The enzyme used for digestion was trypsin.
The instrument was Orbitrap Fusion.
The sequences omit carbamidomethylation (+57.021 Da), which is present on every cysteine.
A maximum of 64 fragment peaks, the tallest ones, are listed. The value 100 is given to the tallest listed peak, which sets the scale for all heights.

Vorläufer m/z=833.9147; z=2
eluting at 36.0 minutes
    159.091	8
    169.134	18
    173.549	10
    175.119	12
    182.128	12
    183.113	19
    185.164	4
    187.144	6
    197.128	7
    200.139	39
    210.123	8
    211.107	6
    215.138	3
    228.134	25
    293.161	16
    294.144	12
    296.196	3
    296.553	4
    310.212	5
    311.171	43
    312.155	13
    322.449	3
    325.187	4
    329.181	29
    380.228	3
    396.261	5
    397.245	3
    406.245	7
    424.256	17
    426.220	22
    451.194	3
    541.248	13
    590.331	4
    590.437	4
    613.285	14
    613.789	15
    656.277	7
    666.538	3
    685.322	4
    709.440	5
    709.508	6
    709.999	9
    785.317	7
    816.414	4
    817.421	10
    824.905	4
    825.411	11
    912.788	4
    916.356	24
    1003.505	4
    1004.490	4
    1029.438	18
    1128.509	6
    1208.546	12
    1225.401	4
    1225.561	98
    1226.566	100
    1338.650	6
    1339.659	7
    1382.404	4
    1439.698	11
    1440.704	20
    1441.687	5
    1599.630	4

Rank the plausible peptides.
QVTLPVLMEDDNHR
Match confidence: very high

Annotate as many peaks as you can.
1226.566 = y10+ 13C; 1225.561 = y10+; 311.171 = b3-H2O+; 200.139 = a2+; 329.181 = b3+; 228.134 = b2+; 916.356 = y7+; 426.220 = y3+; 169.134 = int PV-CO; 1029.438 = y8+; 424.256 = b4-H2O+; 613.789 = y10++ 13C; 613.285 = y10++; 312.155 = b3-NH3+; 541.248 = y4+; 175.119 = y1+; 1439.698 = y12+; 210.123 = b2-H2O+; 1339.659 = y11+ 13C; 197.128 = int PV; 785.317 = y6+; 656.277 = y5+; 187.144 = int TL-CO; 1128.509 = y9+; 211.107 = b2-NH3+; 1338.650 = y11+; 310.212 = int LPV; 824.905 = prec-H2O++; 685.322 = int PVLMED; 215.138 = int TL

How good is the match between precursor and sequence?
The error is +0.2 ppm, given a calculated m/z of 833.9145.

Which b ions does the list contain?
b2 and b3.